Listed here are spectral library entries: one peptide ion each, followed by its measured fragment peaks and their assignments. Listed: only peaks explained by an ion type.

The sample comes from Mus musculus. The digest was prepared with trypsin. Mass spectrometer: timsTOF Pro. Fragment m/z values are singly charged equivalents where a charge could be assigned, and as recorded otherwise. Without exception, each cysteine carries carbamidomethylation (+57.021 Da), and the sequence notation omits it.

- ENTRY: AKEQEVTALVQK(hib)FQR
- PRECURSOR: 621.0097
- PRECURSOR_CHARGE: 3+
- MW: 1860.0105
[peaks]
1411.781	41 b12
1069.592	27 b10
1004.581	18 y7
970.521	23 b9
891.505	53 y6
857.439	71 b8
839.426	15 b8-H2O
792.437	100 y5
786.401	6 b7
775.403	7 y5-NH3
664.381	65 y4
586.289	11 b5
450.248	21 y3
446.259	6 y6++
440.210	6 b4-NH3
429.218	6 b8++
396.723	18 y5++
388.214	6 y5-NH3++
Conf.: strong